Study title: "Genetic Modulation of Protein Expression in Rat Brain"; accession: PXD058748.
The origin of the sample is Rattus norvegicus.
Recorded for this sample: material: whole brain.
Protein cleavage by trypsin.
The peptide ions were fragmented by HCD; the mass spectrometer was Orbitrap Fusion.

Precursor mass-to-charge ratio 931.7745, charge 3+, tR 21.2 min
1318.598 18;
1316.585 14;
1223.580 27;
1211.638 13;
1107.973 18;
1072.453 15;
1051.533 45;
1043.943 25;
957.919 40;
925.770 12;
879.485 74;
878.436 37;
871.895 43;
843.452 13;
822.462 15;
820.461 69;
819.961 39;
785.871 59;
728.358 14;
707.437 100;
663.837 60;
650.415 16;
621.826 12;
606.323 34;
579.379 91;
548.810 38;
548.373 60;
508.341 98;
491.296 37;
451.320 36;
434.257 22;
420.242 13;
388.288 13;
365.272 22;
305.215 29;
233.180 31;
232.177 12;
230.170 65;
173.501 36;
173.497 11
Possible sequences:
* (+304.21)-EK(+304.21)DDDDEDGDGDGDGAAGK(+304.21) | 0.99
Mass error: -0.9 ppm; Explained intensity: 67%
Identified fragments:
cleaved tag: 305.22
b1: 434.26
y1: 451.32
b3++: 491.30
y2: 508.34
b4++: 548.81
y3: 579.38
b5++: 606.32
y4: 650.42
b6++: 663.84
y5: 707.44
b7++: 728.36
b8++: 785.87
y6: 822.46
b10++: 871.90
y7: 879.49
p-H2O+++: 925.77
b12++: 957.92
b14++: 1043.94
y9: 1051.53
b15++: 1072.45
b16++: 1107.97
b5: 1211.64
y11: 1223.58